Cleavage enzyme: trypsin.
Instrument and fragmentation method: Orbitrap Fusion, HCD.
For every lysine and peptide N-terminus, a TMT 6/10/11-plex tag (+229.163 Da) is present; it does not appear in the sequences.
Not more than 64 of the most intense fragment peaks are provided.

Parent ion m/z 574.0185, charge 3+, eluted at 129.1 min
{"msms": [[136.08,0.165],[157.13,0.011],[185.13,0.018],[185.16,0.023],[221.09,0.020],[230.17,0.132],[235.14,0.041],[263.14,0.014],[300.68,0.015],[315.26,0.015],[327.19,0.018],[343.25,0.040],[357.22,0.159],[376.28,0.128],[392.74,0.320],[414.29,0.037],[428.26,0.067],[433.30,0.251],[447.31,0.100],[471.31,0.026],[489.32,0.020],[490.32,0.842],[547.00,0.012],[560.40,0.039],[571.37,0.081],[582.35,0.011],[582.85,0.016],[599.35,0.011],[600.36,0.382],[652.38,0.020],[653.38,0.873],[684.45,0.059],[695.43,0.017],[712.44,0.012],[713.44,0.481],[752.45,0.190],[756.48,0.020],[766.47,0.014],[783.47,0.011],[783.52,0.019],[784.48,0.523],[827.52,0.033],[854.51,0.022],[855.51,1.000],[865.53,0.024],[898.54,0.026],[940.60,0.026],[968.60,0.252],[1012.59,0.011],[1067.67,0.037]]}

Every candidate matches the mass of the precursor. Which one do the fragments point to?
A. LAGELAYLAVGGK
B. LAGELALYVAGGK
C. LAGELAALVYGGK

The answer is C.

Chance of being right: 0.99
Interpreted peaks: imm Y at 136.08, int LA-CO at 157.13, int LA at 185.13, int YG at 221.09, cleaved tag at 230.17, int VY-CO at 235.14, int VY at 263.14, a1 at 315.26, y4++ at 327.19, b1 at 343.25, y1 at 376.28, b2 at 414.29, y2 at 433.30, b3 at 471.31, y3 at 490.32, b4-H2O at 582.35, b4 at 600.36, y4 at 653.38, b5-H2O at 695.43, b5 at 713.44, y5 at 752.45, a6 at 756.48, b6-H2O at 766.47, b6 at 784.48, a7 at 827.52, b7 at 855.51, y6 at 865.53, a8 at 940.60, b8 at 968.60, b9 at 1067.67